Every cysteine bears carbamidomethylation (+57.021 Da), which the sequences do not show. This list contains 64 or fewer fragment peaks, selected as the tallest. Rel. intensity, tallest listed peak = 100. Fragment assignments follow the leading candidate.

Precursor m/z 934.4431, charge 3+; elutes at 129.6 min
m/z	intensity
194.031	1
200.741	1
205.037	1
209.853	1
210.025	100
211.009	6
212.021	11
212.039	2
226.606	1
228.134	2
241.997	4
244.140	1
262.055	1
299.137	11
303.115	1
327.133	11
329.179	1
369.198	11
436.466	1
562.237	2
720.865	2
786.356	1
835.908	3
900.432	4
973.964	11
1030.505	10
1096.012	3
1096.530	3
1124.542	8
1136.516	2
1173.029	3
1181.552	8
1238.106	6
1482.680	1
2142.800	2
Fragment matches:
| m/z | ion |
|---|---|
| 369.198 | y3 |
| 720.865 | y13^2 |
| 835.908 | y15^2 |
| 900.432 | y16^2 |
| 973.964 | y17^2 |
| 1030.505 | y18^2 |
| 1096.012 | y19^2 |
| 1124.542 | y20^2 |
| 1181.552 | y21^2 |
| 1238.106 | y22^2 |
| 327.133 | b2 |
| 1173.029 | y21-NH3^2 |
| 299.137 | a2 |
Ranked matches: {"YYLNGMLFETEGEELRTVATDGHR": "very likely"}
PTMs: none
Mass error: -1.8 ppm
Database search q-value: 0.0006
Protein match: Beta sliding clamp (dnaN, P0A990)
Taxon: Escherichia coli
Stretches of unproven order: T10-E11, G12-D21, G22-R24

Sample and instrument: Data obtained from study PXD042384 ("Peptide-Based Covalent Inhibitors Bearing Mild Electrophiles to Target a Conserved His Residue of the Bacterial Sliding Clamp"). The sample under study is from Escherichia coli. The enzyme used for digestion was trypsin. The mass spectrometer was Q Exactive.